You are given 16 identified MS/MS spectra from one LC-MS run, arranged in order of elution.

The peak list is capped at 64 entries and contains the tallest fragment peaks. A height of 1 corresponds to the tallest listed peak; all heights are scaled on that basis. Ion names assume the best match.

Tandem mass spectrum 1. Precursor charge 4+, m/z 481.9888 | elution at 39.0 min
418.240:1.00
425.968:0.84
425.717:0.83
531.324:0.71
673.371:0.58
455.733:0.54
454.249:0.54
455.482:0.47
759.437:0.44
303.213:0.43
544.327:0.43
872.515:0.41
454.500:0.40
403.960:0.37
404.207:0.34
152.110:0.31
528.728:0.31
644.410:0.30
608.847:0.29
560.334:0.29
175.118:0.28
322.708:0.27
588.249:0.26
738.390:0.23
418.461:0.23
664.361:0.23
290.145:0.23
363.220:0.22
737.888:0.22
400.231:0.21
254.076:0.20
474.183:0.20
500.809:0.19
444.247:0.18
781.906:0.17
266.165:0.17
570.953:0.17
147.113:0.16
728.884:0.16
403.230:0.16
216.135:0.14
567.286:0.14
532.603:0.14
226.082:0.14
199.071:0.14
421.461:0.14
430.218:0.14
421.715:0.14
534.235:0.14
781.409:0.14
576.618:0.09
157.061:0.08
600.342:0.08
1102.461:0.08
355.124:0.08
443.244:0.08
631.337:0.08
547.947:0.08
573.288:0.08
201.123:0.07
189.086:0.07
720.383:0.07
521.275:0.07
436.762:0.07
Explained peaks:
ion	m/z
y3	418.240
y4	531.324
y11++	673.371
y6	759.437
y2	303.213
y9++	544.327
y7	872.515
y2++	152.110
y5	644.410
y10++	608.847
y5++	322.708
y12++ isotope	738.390
y11-H2O++	664.361
y9+++	363.220
y12++	737.888
y3-H2O	400.231
y8++	500.809
int(SKID)	444.247
y13++ isotope	781.906
y4++	266.165
y1	147.113
y12-H2O++	728.884
int(SK)	216.135
y13++	781.409
y13+++	521.275
y7++	436.762
Peptide: [+42.0106]-M[+15.9949]SSSEEESKIDLLDRK
Confidence: strong, 90%
Formula: C78H133N21O33S | Mass error: +8.6 ppm | Bond coverage: 13 of 15 | Protein's organism: Homo sapiens

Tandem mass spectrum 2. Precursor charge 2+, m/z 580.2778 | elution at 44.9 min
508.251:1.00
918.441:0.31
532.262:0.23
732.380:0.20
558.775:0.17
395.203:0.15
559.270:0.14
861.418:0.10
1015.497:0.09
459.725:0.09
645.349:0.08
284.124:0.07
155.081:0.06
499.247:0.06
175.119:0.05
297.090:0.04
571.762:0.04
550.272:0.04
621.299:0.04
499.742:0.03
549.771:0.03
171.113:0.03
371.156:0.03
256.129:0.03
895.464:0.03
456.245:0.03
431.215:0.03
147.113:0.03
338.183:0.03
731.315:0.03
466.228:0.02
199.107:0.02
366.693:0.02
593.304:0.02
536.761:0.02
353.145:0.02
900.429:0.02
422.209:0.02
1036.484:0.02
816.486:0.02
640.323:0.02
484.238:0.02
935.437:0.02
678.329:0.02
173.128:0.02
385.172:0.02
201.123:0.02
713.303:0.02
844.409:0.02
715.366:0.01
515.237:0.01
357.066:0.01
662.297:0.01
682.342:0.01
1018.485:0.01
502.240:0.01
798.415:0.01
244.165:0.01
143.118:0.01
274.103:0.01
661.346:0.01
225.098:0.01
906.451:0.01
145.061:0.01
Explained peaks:
ion	m/z
y9++	508.251
y8	918.441
y4	532.262
y6	732.380
y3	395.203
y7	861.418
y9	1015.497
y8++	459.725
y5	645.349
int(PGE)	284.124
int(PG)	155.081
y9-H2O++	499.247
y1	175.119
prec-NH3++	571.762
int(PGESLH)	621.299
y9-NH3++	499.742
int(PGES)	371.156
y7++	431.215
y2	338.183
y6++	366.693
y8-H2O	900.429
y7-H2O++	422.209
int(PGESL)	484.238
int(SL-CO)	173.128
int(SL)	201.123
y4-NH3	515.237
int(GES)	274.103
b1	145.061
Peptide: [+43.0058]-TPGESLHGYR
Confidence: very strong, 99%
Formula: C49H74N16O17 | Mass error: -0.6 ppm | Bond coverage: 9 of 9 | Protein's organism: Homo sapiens

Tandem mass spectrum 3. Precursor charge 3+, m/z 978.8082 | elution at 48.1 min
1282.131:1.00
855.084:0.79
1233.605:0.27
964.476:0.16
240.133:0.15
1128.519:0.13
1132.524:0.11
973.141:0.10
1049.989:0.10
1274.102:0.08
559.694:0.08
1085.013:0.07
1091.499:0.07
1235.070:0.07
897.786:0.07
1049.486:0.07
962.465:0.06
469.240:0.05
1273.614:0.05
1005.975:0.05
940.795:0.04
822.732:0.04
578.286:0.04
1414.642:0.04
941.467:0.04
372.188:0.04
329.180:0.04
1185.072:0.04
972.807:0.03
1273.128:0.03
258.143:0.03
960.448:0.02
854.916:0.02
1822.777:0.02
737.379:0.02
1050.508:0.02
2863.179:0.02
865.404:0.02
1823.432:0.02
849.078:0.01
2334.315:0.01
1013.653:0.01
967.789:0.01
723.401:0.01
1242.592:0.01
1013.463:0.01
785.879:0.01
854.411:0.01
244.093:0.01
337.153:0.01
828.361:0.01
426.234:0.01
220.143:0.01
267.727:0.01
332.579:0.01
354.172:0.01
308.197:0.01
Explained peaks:
ion	m/z
y25++	1282.131
y25+++	855.084
y24++	1233.605
int(EK-H2O)	240.133
y22++	1128.519
prec-NH3+++	973.141
y20++ isotope	1049.989
y21++	1085.013
y11	1091.499
y26+++	897.786
y20++	1049.486
y18++	962.465
b4	469.240
y25-NH3++	1273.614
y19++	1005.975
y27+++	940.795
y6	578.286
y14	1414.642
b3	372.188
y23++	1185.072
prec-H2O+++	972.807
y25-H2O++	1273.128
int(EK)	258.143
y9	865.404
y15++	785.879
b2	244.093
y7++	354.172
int(PPL)	308.197
Peptide: [+43.0058]-AEKPPLSASSPQQRPPEPETGESAGTSR
Confidence: very strong, 99%
Formula: C121H196N38O47 | Mass error: -3.0 ppm | Bond coverage: 16 of 27 | Protein's organism: Homo sapiens

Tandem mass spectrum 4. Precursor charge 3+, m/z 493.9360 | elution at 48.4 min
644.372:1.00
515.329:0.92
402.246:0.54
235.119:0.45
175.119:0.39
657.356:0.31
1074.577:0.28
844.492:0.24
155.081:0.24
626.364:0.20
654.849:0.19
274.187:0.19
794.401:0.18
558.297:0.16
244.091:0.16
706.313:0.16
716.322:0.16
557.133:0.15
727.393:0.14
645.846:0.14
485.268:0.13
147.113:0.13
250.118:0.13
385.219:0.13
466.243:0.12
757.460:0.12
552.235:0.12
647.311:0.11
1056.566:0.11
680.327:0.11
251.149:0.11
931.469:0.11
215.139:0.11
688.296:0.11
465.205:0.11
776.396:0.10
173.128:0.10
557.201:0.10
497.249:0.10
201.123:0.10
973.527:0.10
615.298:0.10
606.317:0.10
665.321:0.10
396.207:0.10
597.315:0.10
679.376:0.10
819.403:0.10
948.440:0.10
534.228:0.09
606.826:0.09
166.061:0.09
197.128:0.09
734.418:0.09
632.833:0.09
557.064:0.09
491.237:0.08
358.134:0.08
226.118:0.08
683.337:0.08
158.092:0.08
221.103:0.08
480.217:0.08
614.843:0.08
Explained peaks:
ion	m/z
y5	644.372
y4	515.329
y3	402.246
int(PH)	235.119
y1	175.119
y9	1074.577
y7	844.492
y5-H2O	626.364
y11++	654.849
y2	274.187
b6-NH3	706.313
y11-H2O++	645.846
y3-NH3	385.219
y6	757.460
y9-H2O	1056.566
b2-H2O	251.149
int(PHTE)	465.205
int(SL-CO)	173.128
int(SL)	201.123
y8	973.527
y10++	606.317
int(PHTESL)	665.321
y10-H2O++	597.315
b7-NH3	819.403
b8-NH3	948.440
y1-NH3	158.092
Peptide: [+43.0058]-KPHTESLELQVR
Confidence: very strong, 99%
Formula: C63H106N20O21 | Mass error: +1.4 ppm | Bond coverage: 11 of 11 | Protein's organism: Homo sapiens

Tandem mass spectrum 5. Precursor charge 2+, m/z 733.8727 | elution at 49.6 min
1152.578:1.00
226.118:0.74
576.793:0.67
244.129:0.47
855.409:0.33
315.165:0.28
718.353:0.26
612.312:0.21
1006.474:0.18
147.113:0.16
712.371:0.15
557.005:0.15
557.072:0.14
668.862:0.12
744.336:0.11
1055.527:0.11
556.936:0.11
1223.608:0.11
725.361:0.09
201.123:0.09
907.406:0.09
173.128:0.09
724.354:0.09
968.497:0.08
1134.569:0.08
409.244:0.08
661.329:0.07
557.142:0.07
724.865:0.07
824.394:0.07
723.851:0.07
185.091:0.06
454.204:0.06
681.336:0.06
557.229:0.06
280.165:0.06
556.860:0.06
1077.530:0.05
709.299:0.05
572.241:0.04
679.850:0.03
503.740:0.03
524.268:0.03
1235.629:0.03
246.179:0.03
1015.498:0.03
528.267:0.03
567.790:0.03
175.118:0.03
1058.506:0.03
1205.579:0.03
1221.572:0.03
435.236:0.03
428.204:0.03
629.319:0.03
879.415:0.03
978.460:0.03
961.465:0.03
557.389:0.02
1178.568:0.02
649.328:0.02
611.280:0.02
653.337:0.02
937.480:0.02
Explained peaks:
ion	m/z
y10	1152.578
b2-H2O	226.118
y10++	576.793
b2	244.129
y7	855.409
b3	315.165
y6	718.353
y11++	612.312
y1	147.113
y12++	668.862
y9	1055.527
y11	1223.608
prec-NH3++	725.361
int(SI)	201.123
int(SI-CO)	173.128
y8	968.497
y10-H2O	1134.569
y3	409.244
y5	661.329
prec-H2O++	724.865
int(PS)	185.091
y4	524.268
y2	246.179
y9++	528.267
y10-H2O++	567.790
b10	1058.506
b11	1221.572
int(PSIH)	435.236
y7++	428.204
int(PSIHGH)	629.319
b11++	611.280
Peptide: [+43.0058]-SLAPSIHGHDYVK
Confidence: very strong, 99%
Formula: C65H99N19O20 | Mass error: -0.4 ppm | Bond coverage: 12 of 12 | Protein's organism: Homo sapiens

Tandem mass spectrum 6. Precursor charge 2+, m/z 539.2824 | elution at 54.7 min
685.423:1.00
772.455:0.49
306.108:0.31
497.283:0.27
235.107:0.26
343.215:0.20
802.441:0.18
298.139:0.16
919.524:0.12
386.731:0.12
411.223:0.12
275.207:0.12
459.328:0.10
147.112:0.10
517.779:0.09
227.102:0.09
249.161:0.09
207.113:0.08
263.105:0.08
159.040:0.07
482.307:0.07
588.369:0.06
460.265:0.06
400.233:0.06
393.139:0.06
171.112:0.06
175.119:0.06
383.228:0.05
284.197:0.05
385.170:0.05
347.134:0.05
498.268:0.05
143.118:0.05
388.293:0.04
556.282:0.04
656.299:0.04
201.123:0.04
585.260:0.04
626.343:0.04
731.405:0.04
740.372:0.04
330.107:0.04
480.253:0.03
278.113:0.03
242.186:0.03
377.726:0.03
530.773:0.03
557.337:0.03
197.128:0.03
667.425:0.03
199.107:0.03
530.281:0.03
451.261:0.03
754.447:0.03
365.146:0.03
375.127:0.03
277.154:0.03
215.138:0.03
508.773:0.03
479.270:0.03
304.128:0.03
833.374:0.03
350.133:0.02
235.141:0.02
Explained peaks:
ion	m/z
y6	685.423
y7	772.455
b2	306.108
int(FS)	235.107
y6++	343.215
int(PEA)	298.139
y8	919.524
y7++	386.731
int(PEAL)	411.223
y2	275.207
y4	459.328
y1	147.112
int(PE)	227.102
int(FS-CO)	207.113
b1	159.040
y5	588.369
y8++	460.265
b3	393.139
int(SPEA)	385.170
y3	388.293
a2	278.113
int(LK)	242.186
y7-H2O++	377.726
prec-NH3++	530.773
int(PE-CO)	199.107
prec-H2O++	530.281
y8-H2O++	451.261
y7-H2O	754.447
a3	365.146
b3-H2O	375.127
Peptide: [+43.0058]-DFSPEALKK
Confidence: very strong, 99%
Formula: C48H76N12O16 | Mass error: +0.0 ppm | Bond coverage: 8 of 8 | Protein's organism: Homo sapiens

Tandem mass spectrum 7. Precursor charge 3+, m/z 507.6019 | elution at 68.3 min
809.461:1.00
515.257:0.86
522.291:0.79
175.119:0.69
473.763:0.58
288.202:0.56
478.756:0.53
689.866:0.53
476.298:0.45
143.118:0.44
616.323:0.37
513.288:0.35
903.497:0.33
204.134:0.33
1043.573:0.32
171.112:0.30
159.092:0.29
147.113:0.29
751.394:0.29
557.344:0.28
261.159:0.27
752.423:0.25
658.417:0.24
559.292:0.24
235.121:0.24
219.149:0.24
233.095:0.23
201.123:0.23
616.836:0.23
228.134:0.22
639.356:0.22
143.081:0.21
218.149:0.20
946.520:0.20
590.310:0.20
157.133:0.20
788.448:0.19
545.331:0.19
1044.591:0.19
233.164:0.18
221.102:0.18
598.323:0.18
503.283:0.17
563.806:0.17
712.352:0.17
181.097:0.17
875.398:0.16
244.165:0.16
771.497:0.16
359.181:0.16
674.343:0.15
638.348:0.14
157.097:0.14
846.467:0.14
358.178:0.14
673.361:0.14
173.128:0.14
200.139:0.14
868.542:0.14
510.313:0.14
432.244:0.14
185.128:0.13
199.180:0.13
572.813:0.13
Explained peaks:
ion	m/z
y7	809.461
y9++	522.291
y1	175.119
y8++	473.763
y12++	689.866
y9-H2O++	513.288
y9	1043.573
y5	639.356
b1	143.081
y8	946.520
y10-H2O++	563.806
y4	510.313
y10++	572.813
Peptide: [+43.0058]-VFSTPHGLEVHVR
Confidence: very strong, 99%
Formula: C68H105N21O19 | Mass error: -3.7 ppm | Bond coverage: 8 of 12

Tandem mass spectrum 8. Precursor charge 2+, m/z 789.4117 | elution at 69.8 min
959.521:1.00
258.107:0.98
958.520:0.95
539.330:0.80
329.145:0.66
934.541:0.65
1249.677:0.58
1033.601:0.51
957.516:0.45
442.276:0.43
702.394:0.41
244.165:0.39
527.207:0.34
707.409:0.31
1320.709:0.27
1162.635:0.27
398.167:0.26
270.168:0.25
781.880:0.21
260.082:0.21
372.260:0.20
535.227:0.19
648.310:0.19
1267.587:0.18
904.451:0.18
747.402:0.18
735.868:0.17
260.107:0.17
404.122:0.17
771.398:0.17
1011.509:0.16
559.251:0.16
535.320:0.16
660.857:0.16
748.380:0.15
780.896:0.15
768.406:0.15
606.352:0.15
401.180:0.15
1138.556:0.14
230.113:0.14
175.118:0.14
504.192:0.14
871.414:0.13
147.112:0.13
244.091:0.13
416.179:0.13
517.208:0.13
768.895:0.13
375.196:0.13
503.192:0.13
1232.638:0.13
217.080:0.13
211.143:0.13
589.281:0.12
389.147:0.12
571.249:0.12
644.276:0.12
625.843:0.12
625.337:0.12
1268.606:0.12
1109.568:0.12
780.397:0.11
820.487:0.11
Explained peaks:
ion	m/z
b2	258.107
b3	329.145
y8	934.541
y11	1249.677
y9	1033.601
y2	244.165
b5-H2O	527.207
y6	707.409
y12	1320.709
y10	1162.635
b4-H2O	398.167
y3	372.260
y4	535.320
y12++	660.857
prec-NH3++	780.896
y5	606.352
a2	230.113
b8	871.414
y1	147.112
b4	416.179
y11-NH3	1232.638
int(SE)	217.080
b6	644.276
y11++ isotope	625.843
y11++	625.337
prec-H2O++	780.397
y7	820.487
Peptide: [+43.0058]-DVASEVNLTAYKPK
Confidence: very strong, 99%
Formula: C69H112N18O24 | Mass error: -0.5 ppm | Bond coverage: 12 of 13 | Protein's organism: Homo sapiens

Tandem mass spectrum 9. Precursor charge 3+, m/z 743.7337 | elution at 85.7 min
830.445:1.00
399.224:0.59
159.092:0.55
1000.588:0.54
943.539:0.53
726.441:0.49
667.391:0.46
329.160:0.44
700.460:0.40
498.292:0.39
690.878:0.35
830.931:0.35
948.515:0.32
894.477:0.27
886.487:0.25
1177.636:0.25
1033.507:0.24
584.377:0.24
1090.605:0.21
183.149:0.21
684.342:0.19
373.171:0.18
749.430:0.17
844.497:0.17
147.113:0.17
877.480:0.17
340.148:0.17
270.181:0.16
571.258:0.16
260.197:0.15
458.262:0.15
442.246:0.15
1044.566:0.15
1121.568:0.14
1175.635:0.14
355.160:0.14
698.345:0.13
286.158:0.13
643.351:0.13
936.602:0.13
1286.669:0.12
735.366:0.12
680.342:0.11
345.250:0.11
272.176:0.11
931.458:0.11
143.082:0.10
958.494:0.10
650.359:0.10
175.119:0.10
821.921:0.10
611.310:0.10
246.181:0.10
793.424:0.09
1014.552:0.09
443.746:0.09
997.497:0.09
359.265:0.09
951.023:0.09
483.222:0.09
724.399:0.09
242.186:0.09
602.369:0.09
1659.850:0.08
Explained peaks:
ion	m/z
y7	830.445
imm. W	159.092
y8	943.539
b5	667.391
b2	329.160
y16++	894.477
y10	1177.636
y9	1090.605
y1	147.113
y2	260.197
b3	442.246
b10-H2O	1121.568
int(PGAE)	355.160
b1	143.082
b5-NH3	650.359
y15-NH3++	821.921
y3	359.265
y17++	951.023
int(PGAEQ)	483.222
y2-H2O	242.186
y15	1659.850
Peptide: [+43.0058]-VWIKPGAEQSFLYGNHVLK
Confidence: very strong, 99%
Formula: C105H157N27O27 | Mass error: +2.3 ppm | Bond coverage: 12 of 18 | Protein's organism: Homo sapiens

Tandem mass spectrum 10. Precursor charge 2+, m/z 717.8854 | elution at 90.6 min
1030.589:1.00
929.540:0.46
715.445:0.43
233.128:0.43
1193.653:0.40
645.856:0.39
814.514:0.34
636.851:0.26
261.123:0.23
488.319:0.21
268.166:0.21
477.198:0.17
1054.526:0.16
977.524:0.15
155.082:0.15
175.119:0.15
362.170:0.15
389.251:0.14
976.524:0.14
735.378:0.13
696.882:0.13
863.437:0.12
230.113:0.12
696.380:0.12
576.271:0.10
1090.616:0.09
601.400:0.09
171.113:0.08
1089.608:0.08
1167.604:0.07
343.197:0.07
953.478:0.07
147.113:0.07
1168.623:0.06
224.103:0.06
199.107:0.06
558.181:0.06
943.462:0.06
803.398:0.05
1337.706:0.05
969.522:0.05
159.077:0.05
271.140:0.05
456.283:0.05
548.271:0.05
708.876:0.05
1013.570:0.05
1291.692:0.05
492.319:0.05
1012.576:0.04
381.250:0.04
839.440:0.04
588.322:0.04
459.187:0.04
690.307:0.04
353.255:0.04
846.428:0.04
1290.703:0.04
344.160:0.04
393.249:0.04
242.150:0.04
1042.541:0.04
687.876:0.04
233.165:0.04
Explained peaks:
ion	m/z
y9	1030.589
y8	929.540
y6	715.445
int(PY-CO)	233.128
y10	1193.653
y11++	645.856
y7	814.514
y11-H2O++	636.851
int(PY)	261.123
y4	488.319
int(PYTD)	477.198
y1	175.119
int(PYT)	362.170
y3	389.251
y5	601.400
b2-H2O	224.103
prec-H2O++	708.876
y9-NH3	1013.570
y9-H2O	1012.576
y10-H2O++	588.322
int(PYTDVN)	690.307
y11	1290.703
int(PYT-H2O)	344.160
Peptide: [+43.0058]-TPYTDVNIVTIR
Confidence: very strong, 99%
Formula: C63H103N17O21 | Mass error: +3.3 ppm | Bond coverage: 10 of 11 | Protein's organism: Homo sapiens

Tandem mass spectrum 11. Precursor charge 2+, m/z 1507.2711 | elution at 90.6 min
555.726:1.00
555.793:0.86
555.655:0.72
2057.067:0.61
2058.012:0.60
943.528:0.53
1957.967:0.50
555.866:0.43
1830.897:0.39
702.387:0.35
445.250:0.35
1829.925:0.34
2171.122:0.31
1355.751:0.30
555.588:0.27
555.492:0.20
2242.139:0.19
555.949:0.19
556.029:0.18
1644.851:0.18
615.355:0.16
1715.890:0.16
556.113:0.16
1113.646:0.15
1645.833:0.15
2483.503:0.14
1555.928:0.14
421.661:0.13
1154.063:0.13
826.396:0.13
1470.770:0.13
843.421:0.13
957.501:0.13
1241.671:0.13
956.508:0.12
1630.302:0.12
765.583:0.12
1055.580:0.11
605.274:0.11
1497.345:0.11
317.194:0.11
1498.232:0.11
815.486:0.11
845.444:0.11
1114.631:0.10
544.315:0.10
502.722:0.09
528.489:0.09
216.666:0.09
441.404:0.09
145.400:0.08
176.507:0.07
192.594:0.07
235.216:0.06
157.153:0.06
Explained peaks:
ion	m/z
y20	2057.067
y9	943.528
y19	1957.967
y7	702.387
y4	445.250
y18	1829.925
y13	1355.751
y16	1644.851
y6	615.355
y17	1715.890
y11	1113.646
b8-NH3	826.396
y14	1470.770
b8	843.421
y12	1241.671
b9	956.508
b10	1055.580
y3	317.194
prec-NH3++	1498.232
y8	815.486
y5	544.315
Peptide: VQNTSLEAIVQNASSDNQGIQLSAVQAAR as its M+1 isotope
Confidence: strong, 85%
Formula: C124H210N40O47 | Bond coverage: 17 of 28 | Protein's organism: Homo sapiens

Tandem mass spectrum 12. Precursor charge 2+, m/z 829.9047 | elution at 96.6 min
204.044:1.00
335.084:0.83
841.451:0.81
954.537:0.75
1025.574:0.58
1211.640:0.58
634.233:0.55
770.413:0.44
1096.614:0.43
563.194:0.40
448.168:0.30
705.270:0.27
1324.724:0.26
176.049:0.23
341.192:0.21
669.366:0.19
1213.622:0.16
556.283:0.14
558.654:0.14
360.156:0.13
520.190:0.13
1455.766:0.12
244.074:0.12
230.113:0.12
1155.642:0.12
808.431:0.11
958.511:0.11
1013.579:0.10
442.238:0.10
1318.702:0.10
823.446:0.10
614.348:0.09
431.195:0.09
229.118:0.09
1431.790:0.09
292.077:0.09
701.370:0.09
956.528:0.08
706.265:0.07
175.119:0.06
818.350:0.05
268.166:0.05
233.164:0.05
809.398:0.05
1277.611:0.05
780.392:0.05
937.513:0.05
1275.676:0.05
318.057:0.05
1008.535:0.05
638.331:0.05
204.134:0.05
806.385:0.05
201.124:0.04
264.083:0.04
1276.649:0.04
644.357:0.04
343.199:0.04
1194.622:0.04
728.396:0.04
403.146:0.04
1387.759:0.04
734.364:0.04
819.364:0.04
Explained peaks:
ion	m/z
b1	204.044
b2	335.084
y8	841.451
y9	954.537
y10	1025.574
y12	1211.640
b5	634.233
y7	770.413
y11	1096.614
b4	563.194
b3	448.168
b6	705.270
y13	1324.724
a1	176.049
y3	341.192
y6	669.366
y5	556.283
int(MLD)	360.156
y14	1455.766
y4	442.238
y8-H2O	823.446
int(MLDA)	431.195
int(LD)	229.118
b7	818.350
y9-NH3	937.513
y2	204.134
int(LD-CO)	201.124
y12-NH3	1194.622
Peptide: [+43.0058]-C[+57.0215]MLDAALATLNTHGK
Confidence: very strong, 99%
Formula: C68H115N21O23S2 | Mass error: +1.9 ppm | Bond coverage: 13 of 14 | Protein's organism: Homo sapiens

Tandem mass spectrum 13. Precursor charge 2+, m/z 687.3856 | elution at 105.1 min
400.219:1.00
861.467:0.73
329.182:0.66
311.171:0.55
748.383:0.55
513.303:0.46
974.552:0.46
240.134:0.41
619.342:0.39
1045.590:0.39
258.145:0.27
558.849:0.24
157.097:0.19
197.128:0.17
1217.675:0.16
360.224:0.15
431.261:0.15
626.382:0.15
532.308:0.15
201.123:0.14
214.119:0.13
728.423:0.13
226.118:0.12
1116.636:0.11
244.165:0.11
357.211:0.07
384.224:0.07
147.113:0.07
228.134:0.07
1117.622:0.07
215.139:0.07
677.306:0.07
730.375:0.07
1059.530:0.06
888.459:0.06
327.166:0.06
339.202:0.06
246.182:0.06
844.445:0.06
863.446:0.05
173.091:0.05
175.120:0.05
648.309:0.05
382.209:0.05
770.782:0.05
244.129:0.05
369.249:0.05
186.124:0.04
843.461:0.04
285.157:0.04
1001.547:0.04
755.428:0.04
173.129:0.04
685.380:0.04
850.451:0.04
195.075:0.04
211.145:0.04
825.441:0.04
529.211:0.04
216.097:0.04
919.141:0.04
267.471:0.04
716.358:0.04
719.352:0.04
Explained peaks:
ion	m/z
b4	400.219
y8	861.467
b3	329.182
b3-H2O	311.171
y7	748.383
b5	513.303
y9	974.552
b2-H2O	240.134
y6	619.342
y10	1045.590
b2	258.145
b1	157.097
y12	1217.675
y3	360.224
y4	431.261
b6	626.382
y5	532.308
int(NV)	214.119
int(TAA-H2O)	226.118
y11	1116.636
int(TAAL)	357.211
y1	147.113
y7-H2O	730.375
y2	246.182
y8-NH3	844.445
int(TA)	173.091
b4-H2O	382.209
int(TAA)	244.129
int(AALL)	369.249
int(NV-CO)	186.124
y8-H2O	843.461
int(ANV)	285.157
b7	755.428
Peptide: [+43.0058]-LTAALLESTANVK
Confidence: very strong, 99%
Formula: C59H104N16O21 | Mass error: +0.3 ppm | Bond coverage: 12 of 12 | Protein's organism: Homo sapiens

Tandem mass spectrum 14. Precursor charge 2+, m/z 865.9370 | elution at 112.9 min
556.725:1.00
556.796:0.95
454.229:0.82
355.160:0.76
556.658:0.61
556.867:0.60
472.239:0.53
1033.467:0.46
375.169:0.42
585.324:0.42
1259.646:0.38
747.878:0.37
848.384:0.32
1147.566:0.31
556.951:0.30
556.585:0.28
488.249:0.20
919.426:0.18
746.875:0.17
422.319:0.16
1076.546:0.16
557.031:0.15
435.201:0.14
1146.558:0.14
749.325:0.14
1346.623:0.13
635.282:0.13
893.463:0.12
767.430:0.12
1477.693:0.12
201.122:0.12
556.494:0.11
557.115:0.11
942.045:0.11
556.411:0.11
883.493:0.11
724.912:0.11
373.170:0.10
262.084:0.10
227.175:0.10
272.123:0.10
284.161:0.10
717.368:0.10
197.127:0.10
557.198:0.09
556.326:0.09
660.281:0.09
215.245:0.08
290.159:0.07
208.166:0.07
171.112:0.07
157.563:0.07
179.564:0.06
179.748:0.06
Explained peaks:
ion	m/z
b4-H2O	454.229
b3-H2O	355.160
b4	472.239
y9	1033.467
b5	585.324
y11	1259.646
y7	848.384
y8	919.426
y3	435.201
y10	1146.558
y6	749.325
y5	635.282
b8	883.493
b3	373.170
b2	272.123
Peptide: [+43.0058]-DITVILNAVNAEC[+57.0215]QK
Confidence: very strong, 99%
Formula: C72H123N21O26S | Mass error: -4.3 ppm | Bond coverage: 10 of 14 | Protein's organism: Homo sapiens

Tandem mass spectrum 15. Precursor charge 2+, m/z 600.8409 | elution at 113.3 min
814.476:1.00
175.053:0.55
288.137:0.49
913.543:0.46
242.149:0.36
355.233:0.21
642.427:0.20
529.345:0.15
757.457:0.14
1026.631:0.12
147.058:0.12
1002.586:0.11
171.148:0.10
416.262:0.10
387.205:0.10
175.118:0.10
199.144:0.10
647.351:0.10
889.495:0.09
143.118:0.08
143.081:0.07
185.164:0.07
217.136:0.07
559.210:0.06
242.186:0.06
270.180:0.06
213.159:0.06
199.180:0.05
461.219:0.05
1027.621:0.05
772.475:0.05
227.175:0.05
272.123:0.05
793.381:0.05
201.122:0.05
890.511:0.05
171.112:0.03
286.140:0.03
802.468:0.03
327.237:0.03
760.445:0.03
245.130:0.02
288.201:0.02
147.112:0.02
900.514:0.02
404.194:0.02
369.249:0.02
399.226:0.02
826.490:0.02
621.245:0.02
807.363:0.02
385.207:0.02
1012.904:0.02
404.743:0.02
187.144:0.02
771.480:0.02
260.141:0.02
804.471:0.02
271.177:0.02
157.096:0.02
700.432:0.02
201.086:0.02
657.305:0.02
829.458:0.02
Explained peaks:
ion	m/z
y7	814.476
b1	175.053
b2	288.137
y8	913.543
int(IQ)	242.149
int(IIQ)	355.233
y5	642.427
y4	529.345
y6	757.457
y9	1026.631
a1	147.058
y3	416.262
b3	387.205
y1	175.118
int(LV-CO)	185.164
int(LVG)	270.180
int(LV)	213.159
int(II-CO)	199.180
int(II)	227.175
int(VGD)	272.123
int(GDI)	286.140
y2	288.201
y7-NH3++	399.226
int(LVGD)	385.207
a2	260.141
y2-NH3	271.177
int(VG)	157.096
Peptide: [+43.0058]-MLVGDIIQIR
Confidence: very strong, 99%
Formula: C52H93N15O15S | Mass error: -2.0 ppm | Bond coverage: 9 of 9 | Protein's organism: Homo sapiens

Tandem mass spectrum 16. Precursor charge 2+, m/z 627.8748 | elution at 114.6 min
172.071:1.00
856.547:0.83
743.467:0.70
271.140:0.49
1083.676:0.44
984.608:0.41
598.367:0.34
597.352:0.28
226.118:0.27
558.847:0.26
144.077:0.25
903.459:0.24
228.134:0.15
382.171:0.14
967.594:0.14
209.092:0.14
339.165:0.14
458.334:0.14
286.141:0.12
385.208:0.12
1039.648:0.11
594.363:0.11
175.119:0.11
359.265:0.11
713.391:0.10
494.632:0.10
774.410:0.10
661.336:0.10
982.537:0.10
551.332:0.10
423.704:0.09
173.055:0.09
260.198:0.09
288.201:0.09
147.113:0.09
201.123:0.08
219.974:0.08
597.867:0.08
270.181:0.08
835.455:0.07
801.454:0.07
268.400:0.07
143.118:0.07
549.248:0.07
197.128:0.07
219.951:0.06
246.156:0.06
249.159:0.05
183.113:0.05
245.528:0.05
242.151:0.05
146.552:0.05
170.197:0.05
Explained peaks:
ion	m/z
b1	172.071
y8	856.547
y7	743.467
b2	271.140
y10	1083.676
y9	984.608
a1	144.077
int(VQ)	228.134
b3-NH3	382.171
y4	458.334
int(IDG)	286.141
int(DGLV)	385.208
y3	359.265
int(DG)	173.055
y2	260.198
y1	147.113
int(GLV)	270.181
int(QI)	242.151
Peptide: [+43.0058]-QVQIDGLVVLK
Confidence: very strong, 99%
Formula: C56H99N15O17 | Mass error: +0.6 ppm | Bond coverage: 8 of 10 | Protein's organism: Homo sapiens

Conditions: Organism: Homo sapiens. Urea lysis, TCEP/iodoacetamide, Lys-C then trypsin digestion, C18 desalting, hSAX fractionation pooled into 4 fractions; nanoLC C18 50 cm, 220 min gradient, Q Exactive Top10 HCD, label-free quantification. The sample: strain: NB4; material: cells; medium: RPMI-1640; method: label-free nanoLC-MS/MS, Q Exactive, Top10 HCD. The digesting enzyme was trypsin. Fragmentation was done with HCD.